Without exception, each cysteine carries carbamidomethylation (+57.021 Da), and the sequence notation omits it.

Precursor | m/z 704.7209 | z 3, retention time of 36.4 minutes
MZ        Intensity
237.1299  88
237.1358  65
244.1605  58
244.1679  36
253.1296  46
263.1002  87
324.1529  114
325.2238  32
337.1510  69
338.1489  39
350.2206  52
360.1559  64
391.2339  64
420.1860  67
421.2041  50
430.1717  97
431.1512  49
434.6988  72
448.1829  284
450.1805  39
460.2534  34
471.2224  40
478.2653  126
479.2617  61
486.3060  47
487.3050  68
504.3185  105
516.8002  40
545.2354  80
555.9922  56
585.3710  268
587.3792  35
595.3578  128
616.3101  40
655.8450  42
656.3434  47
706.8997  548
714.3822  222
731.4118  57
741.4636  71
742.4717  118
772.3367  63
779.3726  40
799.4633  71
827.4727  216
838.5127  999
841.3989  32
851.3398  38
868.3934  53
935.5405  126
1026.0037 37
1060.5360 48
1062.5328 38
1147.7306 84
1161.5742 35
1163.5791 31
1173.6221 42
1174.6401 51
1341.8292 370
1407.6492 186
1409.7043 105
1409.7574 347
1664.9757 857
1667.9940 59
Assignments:
- 838.5127: y9
- 1664.9757: y17
- 1341.8292: y14
- 448.1829: b4
- 585.3710: y6
- 504.3185: int PPPVI
- 430.1717: b4-H2O
- 263.1002: b2
- 1147.7306: y12
- 545.2354: b5
- 741.4636: y8
- 420.1860: a4
- 391.2339: int PPPV
- 868.3934: b8
- 431.1512: b4-NH3
- 486.3060: y5
- 244.1679: y2
- 1161.5742: b11
Possible peptides:
  FDGQPPEPPPVIPGVVGGKPK (99%)
Bond coverage: 12 of 20; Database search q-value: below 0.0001; Source protein: Ring hydroxylating diooxygenase (CCNA_00774, A0A0H3C7S2); Organism: Caulobacter vibrioides; Neutral mass: 2111.141 Da; Stretches of unproven order: F1-D2, G3-Q4, P6-E7, P10-V11, G14-V15, G17-K19, P20-K21

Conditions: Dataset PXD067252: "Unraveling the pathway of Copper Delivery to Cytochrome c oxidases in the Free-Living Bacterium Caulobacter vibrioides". Derived from Caulobacter vibrioides NA1000. Sample conditions: strain: NA1000; material: whole cells. Peptides were generated by digestion with trypsin. The instrument in this experiment was timsTOF Pro.